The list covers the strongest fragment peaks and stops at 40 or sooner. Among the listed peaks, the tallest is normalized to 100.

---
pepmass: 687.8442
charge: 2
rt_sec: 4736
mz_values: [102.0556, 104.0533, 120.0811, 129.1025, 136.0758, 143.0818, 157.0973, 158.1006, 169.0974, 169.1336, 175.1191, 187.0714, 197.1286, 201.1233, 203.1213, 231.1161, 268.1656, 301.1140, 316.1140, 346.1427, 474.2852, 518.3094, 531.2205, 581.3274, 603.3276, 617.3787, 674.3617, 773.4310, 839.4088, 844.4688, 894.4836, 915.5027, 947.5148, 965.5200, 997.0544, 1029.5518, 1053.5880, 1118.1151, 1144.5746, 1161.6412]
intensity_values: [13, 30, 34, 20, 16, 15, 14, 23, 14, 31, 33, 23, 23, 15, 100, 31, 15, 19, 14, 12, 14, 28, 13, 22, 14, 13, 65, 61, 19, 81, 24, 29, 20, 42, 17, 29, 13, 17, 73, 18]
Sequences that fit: {"MVDNAAVAELWR": "confident"}
Modified residues: none; Elemental formula: C60H95N17O18S; Monoisotopic mass: 1373.6762 Da; Mass error: -1.7 ppm; Precursor neutral mass: 1373.674 Da
Peak identities:
- 203.1213: a2
- 844.4688: y7
- 1144.5746: y10
- 674.3617: y5
- 773.4310: y6
- 175.1191: y1
- 231.1161: b2
- 104.0533: immonium M
- 915.5027: y8
- 1029.5518: y9
- 301.1140: DNA internal
- 143.0818: AA internal
- 474.2852: y3
- 603.3276: y4
- 531.2205: b5
- 102.0556: immonium E
- 346.1427: b3

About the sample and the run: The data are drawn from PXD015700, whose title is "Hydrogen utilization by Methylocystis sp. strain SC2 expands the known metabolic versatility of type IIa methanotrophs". The sample was sourced from Methylocystis hydrogenophila. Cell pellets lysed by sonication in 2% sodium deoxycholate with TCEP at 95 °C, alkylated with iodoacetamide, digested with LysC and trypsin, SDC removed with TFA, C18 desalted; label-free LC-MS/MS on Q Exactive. The sample: strain: SC2; material: cells. Proteins were cut into peptides with trypsin. Mass spectrometer used: Q Exactive.